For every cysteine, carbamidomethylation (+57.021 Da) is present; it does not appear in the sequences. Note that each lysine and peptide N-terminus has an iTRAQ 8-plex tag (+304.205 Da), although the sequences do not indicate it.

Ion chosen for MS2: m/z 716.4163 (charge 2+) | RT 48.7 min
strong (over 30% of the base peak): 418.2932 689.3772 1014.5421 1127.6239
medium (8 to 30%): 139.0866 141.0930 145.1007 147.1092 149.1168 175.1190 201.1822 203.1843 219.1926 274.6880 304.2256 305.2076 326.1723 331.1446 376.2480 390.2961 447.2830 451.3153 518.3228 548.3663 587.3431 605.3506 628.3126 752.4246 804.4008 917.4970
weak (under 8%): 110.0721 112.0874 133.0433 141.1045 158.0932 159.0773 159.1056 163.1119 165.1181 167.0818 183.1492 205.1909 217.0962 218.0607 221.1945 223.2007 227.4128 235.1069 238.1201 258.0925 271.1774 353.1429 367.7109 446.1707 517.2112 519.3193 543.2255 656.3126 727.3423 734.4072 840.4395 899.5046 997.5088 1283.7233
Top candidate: LPLDCGLALR
Confidence: secure
Calculated mass: 1430.8222 Da
Error: -2.9 ppm
Share of listed intensity explained: 43%
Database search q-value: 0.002
Order not shown by the fragments: C5-L9
Assignments:
y9: 1014.5421
y6: 689.3772
b1: 418.2932
y1: 175.1190
a1: 390.2961
int. PLD: 326.1723
int. CGL: 331.1446
y8: 917.4970
y7: 804.4008
y9-NH3: 997.5088
imm C(cam): 133.0433
int. PLDCGL: 656.3126
y1-NH3: 158.0932
imm R-NH3: 112.0874
int. LDCG: 446.1707
y2-NH3: 271.1774
int. PLDCG: 543.2255

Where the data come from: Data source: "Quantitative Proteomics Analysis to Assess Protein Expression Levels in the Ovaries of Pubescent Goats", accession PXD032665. The material is from Capra hircus. Sample conditions: strain: Anhui white goat; material: ovary; itraq mix: prepubertal and pubertal ovaries. The peptides come from proteins digested with trypsin. Data acquired on Q Exactive HF.